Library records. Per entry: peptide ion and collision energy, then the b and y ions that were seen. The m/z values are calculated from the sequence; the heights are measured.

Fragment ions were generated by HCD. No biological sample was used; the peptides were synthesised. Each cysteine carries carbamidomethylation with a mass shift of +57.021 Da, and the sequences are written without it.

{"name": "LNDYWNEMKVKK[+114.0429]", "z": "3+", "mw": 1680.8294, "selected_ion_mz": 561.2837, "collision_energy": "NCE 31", "mzs": [784.880, 727.858, 588.813, 670.345, 261.156, 990.540, 389.251, 228.134, 495.774, 343.161, 488.319, 747.455, 876.497, 616.414, 1176.619, 374.231, 438.752], "intensities": [1.00, 0.95, 0.61, 0.44, 0.34, 0.32, 0.24, 0.23, 0.18, 0.16, 0.16, 0.14, 0.14, 0.13, 0.08, 0.03, 0.02], "label": ["y11++", "y10++", "y8++", "y9++", "y1+", "y7+", "y2+", "b2+", "y7++", "b3+", "y3+", "y5+", "y6+", "y4+", "y8+", "y5++", "y6++"]}

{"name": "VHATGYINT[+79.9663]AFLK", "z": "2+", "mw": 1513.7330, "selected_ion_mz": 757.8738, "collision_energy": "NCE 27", "mzs": [237.135, 708.340, 1278.613, 308.172, 1207.576, 1106.528, 147.113, 407.265, 629.304, 478.302, 260.197, 409.219, 1255.551, 886.443, 742.388, 1049.507], "intensities": [1.00, 0.72, 0.71, 0.49, 0.33, 0.21, 0.18, 0.14, 0.13, 0.12, 0.11, 0.11, 0.08, 0.07, 0.06, 0.06], "label": ["b2+", "y12++", "y11+", "b3+", "y10+", "y9+", "y1+", "y3+", "b6+", "y4+", "y2+", "b4+", "b11+", "y7+", "b7+", "y8+"]}

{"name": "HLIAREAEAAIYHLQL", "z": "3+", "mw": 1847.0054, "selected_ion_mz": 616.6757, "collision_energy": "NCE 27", "mzs": [799.438, 251.150, 588.330, 531.788, 669.862, 738.391, 855.981, 260.160, 794.933, 1338.716, 496.270, 742.896, 373.245, 460.751, 132.102, 510.303, 673.367, 1175.653, 786.451, 1062.569, 364.234, 396.230, 857.488, 858.963, 920.495, 928.525, 296.190, 360.711], "intensities": [1.00, 0.90, 0.88, 0.84, 0.75, 0.71, 0.47, 0.37, 0.31, 0.31, 0.20, 0.20, 0.18, 0.18, 0.12, 0.12, 0.12, 0.10, 0.08, 0.08, 0.06, 0.06, 0.06, 0.04, 0.04, 0.04, 0.02, 0.02], "label": ["y14++", "b2+", "b11++", "b10++", "b12++", "b13++", "y15++", "y2+", "b14++", "b12+", "b9++", "y13++", "y3+", "b8++", "y1+", "y4+", "y5+", "b11+", "y6+", "b10+", "b3+", "b7++", "y7+", "b15++", "b8+", "y8+", "b5++", "b6++"]}

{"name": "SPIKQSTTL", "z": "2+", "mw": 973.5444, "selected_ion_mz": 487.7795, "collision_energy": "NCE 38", "mzs": [132.102, 233.150, 185.092, 298.176, 554.330, 641.362, 677.383, 426.271, 790.467, 742.409, 444.263, 843.457], "intensities": [1.00, 0.63, 0.60, 0.26, 0.26, 0.25, 0.25, 0.20, 0.12, 0.08, 0.07, 0.04], "label": ["y1+", "y2+", "b2+", "b3+", "b5+", "b6+", "y6+", "b4+", "y7+", "b7+", "y8++", "b8+"]}

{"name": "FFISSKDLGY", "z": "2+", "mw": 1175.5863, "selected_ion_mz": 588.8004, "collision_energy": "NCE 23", "mzs": [882.457, 295.144, 769.373, 682.341, 408.228, 239.103, 938.498, 995.520, 182.081, 441.732, 1029.525, 495.260, 515.266, 595.309, 825.414, 582.292], "intensities": [1.00, 0.81, 0.74, 0.15, 0.13, 0.11, 0.11, 0.11, 0.10, 0.08, 0.07, 0.04, 0.04, 0.04, 0.02, 0.01], "label": ["y8+", "b2+", "y7+", "y6+", "b3+", "y2+", "b8+", "b9+", "y1+", "y8++", "y9+", "b4+", "y9++", "y5+", "b7+", "b5+"]}

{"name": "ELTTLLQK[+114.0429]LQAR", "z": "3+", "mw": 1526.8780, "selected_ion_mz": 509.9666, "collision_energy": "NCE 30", "mzs": [487.299, 374.215, 485.793, 729.437, 857.495, 542.335, 246.156, 643.383, 970.579, 429.251, 365.222, 592.859, 175.119, 243.134, 558.313, 799.456], "intensities": [1.00, 0.98, 0.85, 0.75, 0.64, 0.51, 0.50, 0.45, 0.39, 0.37, 0.35, 0.30, 0.23, 0.18, 0.05, 0.05], "label": ["y4+", "y3+", "y7++", "y5+", "y6+", "y8++", "y2+", "y10++", "y7+", "y6++", "y5++", "y9++", "y1+", "b2+", "b5+", "b7+"]}

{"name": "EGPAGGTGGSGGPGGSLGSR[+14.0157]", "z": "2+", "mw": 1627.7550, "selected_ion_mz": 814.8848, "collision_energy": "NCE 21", "mzs": [721.853, 1059.518, 637.808, 858.443, 744.400, 1274.608, 801.421, 1002.496, 945.475, 333.188, 1217.587, 1160.565, 609.297, 189.135, 533.304, 590.326, 570.252, 750.363, 885.370, 446.272, 771.327, 355.161, 1296.582, 276.167, 412.183, 828.348], "intensities": [1.00, 0.63, 0.62, 0.62, 0.48, 0.40, 0.39, 0.34, 0.27, 0.24, 0.24, 0.20, 0.19, 0.16, 0.16, 0.16, 0.15, 0.09, 0.09, 0.08, 0.08, 0.07, 0.07, 0.05, 0.05, 0.05], "label": ["y18++", "y13+", "y16++", "y10+", "y8+", "y16+", "y9+", "y12+", "y11+", "y3+", "y15+", "y14+", "y15++", "y1+", "y5+", "y6+", "b7+", "y19++", "b12+", "y4+", "b10+", "b4+", "b17+", "y2+", "b5+", "b11+"]}

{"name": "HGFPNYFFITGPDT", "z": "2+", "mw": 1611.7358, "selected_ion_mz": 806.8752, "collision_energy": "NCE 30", "mzs": [332.145, 389.167, 1010.452, 490.214, 1123.536, 863.383, 716.315, 1224.584, 342.156, 1281.605, 553.252, 603.298, 195.088, 432.195, 235.092, 641.306, 750.367, 120.066, 505.730, 612.795, 562.272], "intensities": [1.00, 0.59, 0.51, 0.50, 0.42, 0.41, 0.27, 0.19, 0.18, 0.18, 0.10, 0.09, 0.08, 0.08, 0.07, 0.04, 0.04, 0.03, 0.03, 0.03, 0.02], "label": ["y3+", "y4+", "b8+", "y5+", "b9+", "b7+", "b6+", "b10+", "b3+", "b11+", "b5+", "y6+", "b2+", "b7++", "y2+", "b11++", "y7+", "y1+", "b8++", "b10++", "b9++"]}